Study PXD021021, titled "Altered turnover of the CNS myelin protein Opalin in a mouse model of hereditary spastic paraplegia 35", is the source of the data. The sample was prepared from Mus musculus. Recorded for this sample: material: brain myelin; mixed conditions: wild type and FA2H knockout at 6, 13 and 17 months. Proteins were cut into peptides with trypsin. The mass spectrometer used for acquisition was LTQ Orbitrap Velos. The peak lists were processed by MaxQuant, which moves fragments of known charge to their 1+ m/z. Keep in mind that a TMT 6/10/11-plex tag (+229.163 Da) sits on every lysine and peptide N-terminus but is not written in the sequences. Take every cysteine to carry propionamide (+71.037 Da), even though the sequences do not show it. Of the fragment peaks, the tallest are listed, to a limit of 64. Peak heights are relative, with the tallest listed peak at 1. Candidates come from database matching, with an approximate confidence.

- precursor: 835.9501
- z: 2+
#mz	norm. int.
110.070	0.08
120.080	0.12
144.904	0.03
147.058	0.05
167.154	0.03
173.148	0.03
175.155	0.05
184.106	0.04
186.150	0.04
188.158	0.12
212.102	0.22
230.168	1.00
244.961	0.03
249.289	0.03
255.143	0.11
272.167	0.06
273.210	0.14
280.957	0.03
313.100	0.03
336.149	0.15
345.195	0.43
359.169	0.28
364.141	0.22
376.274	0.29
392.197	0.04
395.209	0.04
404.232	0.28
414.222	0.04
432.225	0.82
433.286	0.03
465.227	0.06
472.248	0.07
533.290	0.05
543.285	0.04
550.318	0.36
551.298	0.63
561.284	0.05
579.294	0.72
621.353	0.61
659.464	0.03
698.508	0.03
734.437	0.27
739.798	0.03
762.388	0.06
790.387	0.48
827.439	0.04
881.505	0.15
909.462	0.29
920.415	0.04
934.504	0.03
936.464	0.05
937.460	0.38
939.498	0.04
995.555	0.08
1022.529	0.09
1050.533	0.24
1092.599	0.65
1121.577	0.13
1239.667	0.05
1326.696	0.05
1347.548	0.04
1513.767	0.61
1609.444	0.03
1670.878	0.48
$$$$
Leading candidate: DSFPNFLACK, probability 99%
Modified residues: only the fixed ones
Calculated monoisotopic mass: 1669.8904 Da
Share of listed intensity explained: 79%
Cleavages seen: 9 of 9
Species: Mus musculus
Precursor neutral mass: 1669.886 Da
Stretches of unproven order: none
Ion assignments: y1+ = 376.274, y2+ = 550.318, y3+ = 621.353, y4+ = 734.437, y5+ = 881.505, y6+ = 995.555, y7+ = 1092.599, y8+ = 1239.667, y9+ = 1326.696, b1+ = 345.195, b2+ = 432.225, b3+ = 579.294, b5+ = 790.387, b6+ = 937.460, b7+ = 1050.533, b8+ = 1121.577, y2-NH3+ = 533.290, b3-H2O+ = 561.284, a2+ = 404.232, a3+ = 551.298, a5+ = 762.388, a6+ = 909.462, precursor-NH3++ = 827.439, precursor+ = 1670.878, internal PN-CO = 184.106, internal PN = 212.102, internal FPN = 359.169, internal PNFLA = 543.285, immonium F = 120.080, cleaved tag = 230.168